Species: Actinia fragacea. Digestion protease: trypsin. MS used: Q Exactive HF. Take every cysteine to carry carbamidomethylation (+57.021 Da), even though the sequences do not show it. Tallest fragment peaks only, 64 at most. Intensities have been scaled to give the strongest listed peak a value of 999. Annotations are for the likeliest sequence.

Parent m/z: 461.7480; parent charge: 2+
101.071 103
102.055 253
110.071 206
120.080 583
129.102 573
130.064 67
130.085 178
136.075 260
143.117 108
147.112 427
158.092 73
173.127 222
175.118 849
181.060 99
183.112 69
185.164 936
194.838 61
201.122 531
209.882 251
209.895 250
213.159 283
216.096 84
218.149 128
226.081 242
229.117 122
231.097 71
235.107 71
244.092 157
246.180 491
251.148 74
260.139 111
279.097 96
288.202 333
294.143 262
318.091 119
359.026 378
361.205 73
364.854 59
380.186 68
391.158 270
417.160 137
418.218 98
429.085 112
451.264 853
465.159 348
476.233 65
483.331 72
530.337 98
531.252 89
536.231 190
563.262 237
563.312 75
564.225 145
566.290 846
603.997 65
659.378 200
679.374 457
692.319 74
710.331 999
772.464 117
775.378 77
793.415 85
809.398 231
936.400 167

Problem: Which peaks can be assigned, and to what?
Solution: 120.080 imm. F, 129.102 y1-H2O, 130.085 y1-NH3, 147.112 y1, 185.164 a2, 213.159 b2, 246.180 y2, 318.091 int. SDD, 361.205 y3, 417.160 int. SDDV, 465.159 int. FSDD, 476.233 y4, 563.262 y5, 692.319 y6-H2O, 710.331 y6, 809.398 y7

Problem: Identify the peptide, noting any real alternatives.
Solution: {"IVFSDDVK": "99%"}

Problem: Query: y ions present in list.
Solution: y1, y2, y3, y4, y5, y6 and y7.